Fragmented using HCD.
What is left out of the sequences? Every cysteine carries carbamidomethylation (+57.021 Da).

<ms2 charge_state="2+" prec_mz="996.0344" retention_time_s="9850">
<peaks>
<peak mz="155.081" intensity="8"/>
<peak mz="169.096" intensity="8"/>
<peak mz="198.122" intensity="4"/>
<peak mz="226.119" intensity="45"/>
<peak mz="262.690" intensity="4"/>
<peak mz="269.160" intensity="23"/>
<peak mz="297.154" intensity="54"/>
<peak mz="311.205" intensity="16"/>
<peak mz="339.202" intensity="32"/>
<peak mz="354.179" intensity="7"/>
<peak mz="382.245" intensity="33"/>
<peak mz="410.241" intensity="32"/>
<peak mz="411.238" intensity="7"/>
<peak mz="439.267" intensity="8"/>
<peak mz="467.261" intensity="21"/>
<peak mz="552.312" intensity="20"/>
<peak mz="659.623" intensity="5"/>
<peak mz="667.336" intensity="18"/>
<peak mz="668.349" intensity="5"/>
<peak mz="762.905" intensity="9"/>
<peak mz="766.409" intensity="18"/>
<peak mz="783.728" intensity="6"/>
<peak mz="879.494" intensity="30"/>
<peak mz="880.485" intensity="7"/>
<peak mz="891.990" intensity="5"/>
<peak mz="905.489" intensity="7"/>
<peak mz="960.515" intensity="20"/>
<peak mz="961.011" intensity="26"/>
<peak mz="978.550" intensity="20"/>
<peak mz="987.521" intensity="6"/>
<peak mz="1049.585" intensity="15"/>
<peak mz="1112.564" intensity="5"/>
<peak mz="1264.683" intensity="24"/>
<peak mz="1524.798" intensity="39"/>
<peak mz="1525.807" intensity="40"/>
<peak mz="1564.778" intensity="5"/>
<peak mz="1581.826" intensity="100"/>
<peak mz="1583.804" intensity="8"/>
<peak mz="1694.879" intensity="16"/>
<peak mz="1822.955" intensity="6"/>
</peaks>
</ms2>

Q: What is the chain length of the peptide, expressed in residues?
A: Residues: 19.

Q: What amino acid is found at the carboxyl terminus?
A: Y = tyrosine.

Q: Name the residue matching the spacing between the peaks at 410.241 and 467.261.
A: Subtraction gives 57.020, which matches the residue mass of glycine (G) (57.021).

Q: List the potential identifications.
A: APGAIGPYSQAVLVDRTIY (prob. 0.99)

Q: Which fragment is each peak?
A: y14 (1581.826); b4 (297.154); b3 (226.119); y13 M+1 (1525.807); y13 (1524.798); a5 (382.245); b5 (410.241); internal PGAI (339.202); y7 (879.494); y18^2 M+1 (961.011); y11 (1264.683); a4 (269.160); b6 (467.261); y8 (978.550); y4 (552.312); y18^2 (960.515); y6 (766.409); y5 (667.336); y15 (1694.879); y9 (1049.585); y13^2 (762.905); b2 (169.096); internal PG (155.081); a6 (439.267); b18^2 (905.489); prec-NH3^2 (987.521); y17 (1822.955); y14-NH3 (1564.778); b12 (1112.564); a3 (198.122)

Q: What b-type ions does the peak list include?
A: b2, b3, b4, b5, b6, b12 and b18.

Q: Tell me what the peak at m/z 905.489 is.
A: m/z 905.489: b18^2, the first 18 residues (APGAIGPYSQAVLVDRTI), charge 2+.

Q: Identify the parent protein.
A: 2-iminobutanoate/2-iminopropanoate deaminase (RIDA, P52758), residues 14 to 32.